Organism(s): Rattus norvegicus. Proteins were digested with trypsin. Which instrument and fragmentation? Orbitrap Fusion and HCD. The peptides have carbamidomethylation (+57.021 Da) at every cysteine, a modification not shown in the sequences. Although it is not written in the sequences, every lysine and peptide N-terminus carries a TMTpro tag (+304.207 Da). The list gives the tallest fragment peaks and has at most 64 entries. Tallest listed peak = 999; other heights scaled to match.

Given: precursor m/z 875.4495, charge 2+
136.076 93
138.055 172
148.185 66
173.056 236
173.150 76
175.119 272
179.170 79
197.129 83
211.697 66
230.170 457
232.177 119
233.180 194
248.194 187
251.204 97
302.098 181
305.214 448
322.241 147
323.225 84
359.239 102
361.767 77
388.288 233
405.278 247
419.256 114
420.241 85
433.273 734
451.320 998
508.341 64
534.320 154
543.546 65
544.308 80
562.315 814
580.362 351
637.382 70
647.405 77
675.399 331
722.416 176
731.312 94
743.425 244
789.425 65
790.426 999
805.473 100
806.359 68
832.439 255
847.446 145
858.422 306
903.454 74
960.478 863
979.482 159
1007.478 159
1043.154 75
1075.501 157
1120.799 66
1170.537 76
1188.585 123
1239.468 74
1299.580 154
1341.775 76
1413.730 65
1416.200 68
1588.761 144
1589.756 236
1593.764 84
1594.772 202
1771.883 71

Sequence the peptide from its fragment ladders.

Precursor (2+) at m/z 875.4495: neutral mass 1748.884 Da.

Beginning at water plus a proton (19.018), read the y ions from the C-terminus:
y1 451.320: +432.302 = K(+304.21)
y2 580.362: +129.042 = E
y3 743.425: +163.063 = Y
y4 903.454: +160.029 = C(+57.02)
y5 960.478: +57.024 = G
y6 1075.501: +115.023 = D
y7 1188.585: +113.084 = L/I
Subtracting the last y ion from MH+: 561.31 = a gap, perhaps A + W, or C(+57.02) + P, or E + Q, after taking off the terminal +304.21

b ladder, starting at 1.007 for a proton, read from the N-terminus:
b1 433.273: +432.266 = Q with the terminal +304.21
b2 562.315: +129.042 = E
b3 675.399: +113.084 = L/I
b4 790.426: +115.027 = D
b5 847.446: +57.020 = G
b6 1007.478: +160.032 = C(+57.02)
b7 1170.537: +163.059 = Y
b8 1299.580: +129.043 = E
The last b ion falls 432.30 short of MH+ minus water, which corresponds to K(+304.21)

QELDGCYEK matches; calculated mass 1748.890 Da. Caveat: nothing in these steps tells L from I.

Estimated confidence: 0.99
Explained peaks:
136.076: imm Y
173.056: internal DG
305.214: intact tag
405.278: a1
433.273: b1
451.320: y1
534.320: a2
544.308: b2-H2O
562.315: b2
580.362: y2
647.405: a3
675.399: b3
743.425: y3
790.426: b4
847.446: b5
903.454: y4
960.478: y5
979.482: a6
1007.478: b6
1075.501: y6
1170.537: b7
1188.585: y7
1299.580: b8